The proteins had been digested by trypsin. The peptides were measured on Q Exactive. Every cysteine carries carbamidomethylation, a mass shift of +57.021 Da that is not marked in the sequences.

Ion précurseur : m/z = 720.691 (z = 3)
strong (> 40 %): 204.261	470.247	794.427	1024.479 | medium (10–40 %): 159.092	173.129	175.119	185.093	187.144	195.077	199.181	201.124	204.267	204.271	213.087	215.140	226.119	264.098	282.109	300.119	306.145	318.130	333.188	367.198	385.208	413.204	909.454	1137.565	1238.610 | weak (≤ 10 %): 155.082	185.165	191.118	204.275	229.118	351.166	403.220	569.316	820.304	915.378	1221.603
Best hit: ETSLLSSGFTLDDPQVHASR [99%]
Calculated mass: 2159.0495 Da | Bonds covered: 10 of 19 | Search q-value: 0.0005 | Specificity: one end was not made by the enzyme | Order not fixed by the main ion series: E1-S3, L4-F9, P14-Q15, A18-S19
Fragment matches:
173.129,int SL-CO
175.119,y1
187.144,int TL-CO
201.124,int SL
213.087,b2-H2O
215.140,int TL
226.119,int PQ
229.118,int LD
300.119,b3-H2O
306.145,int GFT
318.130,b3
333.188,y3
413.204,b4-H2O
470.247,y4
569.316,y5
794.427,y7
909.454,y8
1024.479,y9
1137.565,y10
1238.610,y11